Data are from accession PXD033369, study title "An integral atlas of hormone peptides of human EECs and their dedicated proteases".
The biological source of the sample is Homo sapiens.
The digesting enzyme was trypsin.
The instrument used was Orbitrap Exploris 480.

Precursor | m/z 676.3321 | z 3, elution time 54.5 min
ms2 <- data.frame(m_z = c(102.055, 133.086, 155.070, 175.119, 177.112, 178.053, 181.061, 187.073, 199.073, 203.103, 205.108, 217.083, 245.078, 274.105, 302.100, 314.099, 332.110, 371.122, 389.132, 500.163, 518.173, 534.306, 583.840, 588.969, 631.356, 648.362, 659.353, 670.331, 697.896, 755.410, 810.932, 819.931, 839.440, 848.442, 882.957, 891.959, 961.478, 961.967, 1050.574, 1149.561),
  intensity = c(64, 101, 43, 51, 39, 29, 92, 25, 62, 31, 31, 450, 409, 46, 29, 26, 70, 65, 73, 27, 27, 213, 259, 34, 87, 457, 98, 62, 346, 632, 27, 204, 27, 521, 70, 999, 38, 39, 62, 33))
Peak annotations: y(1) +R (175.119), y(8) 2+ (534.306), y(9) 2+ +V (583.840), y(10) 2+ +E (648.362), y(11) 2+ +V (697.896), y(12) 2+ +D (755.410), y(13) 2+ +E (819.931), y(14) 2+ +G (848.442), y(15) 2+ +S (891.959), b(2) +DE (245.078), b(3) +S (332.110), b(4) +G (389.132), b(5) +E (518.173), y(8)-NH3 (1050.574), y(13)-H2O 2+ (810.932), y(14)-H2O 2+ (839.440), y(15)-H2O 2+ (882.957), b(3)-H2O (314.099), b(4)-H2O (371.122), b(5)-H2O (500.163), a(2) (217.083), precursor-H2O 3+ (670.331), int. GE (187.073), int. ESG (274.105), int. GED (302.100), immonium E (102.055)
Putative IDs:
- DESGEDVEVPYVRYTIR	99%
Mods: none; Elemental formula: C88H135N23O32; Monoisotopic mass: 2025.9643 Da; Error: +5.0 ppm; Backbone bonds with an ion: 9 of 16; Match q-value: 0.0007; Source protein: Ubiquitin-like modifier-activating enzyme 1 (UBA1, P22314); Residues: 1042-1058; Cleavage: one end was not made by the enzyme; Residues whose order the peaks leave open: D1-E2, P10-I16